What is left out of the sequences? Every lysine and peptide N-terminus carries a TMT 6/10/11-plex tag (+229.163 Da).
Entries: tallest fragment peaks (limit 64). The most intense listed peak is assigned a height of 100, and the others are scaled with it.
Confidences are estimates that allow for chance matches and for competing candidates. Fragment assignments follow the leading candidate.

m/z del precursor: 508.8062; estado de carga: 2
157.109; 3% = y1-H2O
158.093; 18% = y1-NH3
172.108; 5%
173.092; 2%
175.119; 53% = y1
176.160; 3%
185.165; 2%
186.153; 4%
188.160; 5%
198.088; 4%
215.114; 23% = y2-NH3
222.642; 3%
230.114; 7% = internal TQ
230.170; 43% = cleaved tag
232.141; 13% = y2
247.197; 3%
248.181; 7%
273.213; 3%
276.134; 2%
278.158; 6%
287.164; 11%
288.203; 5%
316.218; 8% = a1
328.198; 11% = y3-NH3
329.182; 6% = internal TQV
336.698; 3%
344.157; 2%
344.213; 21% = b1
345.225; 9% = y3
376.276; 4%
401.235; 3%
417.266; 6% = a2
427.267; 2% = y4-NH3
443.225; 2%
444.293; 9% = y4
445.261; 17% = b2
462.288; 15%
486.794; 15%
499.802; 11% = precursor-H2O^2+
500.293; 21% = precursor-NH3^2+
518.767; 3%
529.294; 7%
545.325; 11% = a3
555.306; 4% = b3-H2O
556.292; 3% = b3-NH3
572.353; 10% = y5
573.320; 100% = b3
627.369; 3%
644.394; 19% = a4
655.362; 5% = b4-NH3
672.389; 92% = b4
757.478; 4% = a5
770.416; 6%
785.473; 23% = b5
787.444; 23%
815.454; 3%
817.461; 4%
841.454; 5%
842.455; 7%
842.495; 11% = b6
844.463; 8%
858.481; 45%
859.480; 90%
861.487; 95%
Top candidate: NTQVIGR (almost certain, 99%)
Mods: only the fixed ones | Elemental formula: C40[13C]4H78N13[15N]O13 | Theoretical neutral mass: 1015.5977 Da | Matched intensity: 58% | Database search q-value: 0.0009 | Residues the ladder does not order: none

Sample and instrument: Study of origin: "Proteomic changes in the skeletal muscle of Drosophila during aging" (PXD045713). Sample from Drosophila melanogaster. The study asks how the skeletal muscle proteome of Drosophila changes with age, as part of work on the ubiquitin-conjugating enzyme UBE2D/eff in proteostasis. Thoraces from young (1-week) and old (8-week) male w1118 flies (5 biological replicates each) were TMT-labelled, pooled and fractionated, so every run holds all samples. Sample details: run type: fraction series; strain: w1118; material: thorax (skeletal muscle), male; mixed conditions: age 1 week and 8 weeks; fraction: 13. The proteins underwent trypsin digestion. Acquisition: HCD on Orbitrap Fusion.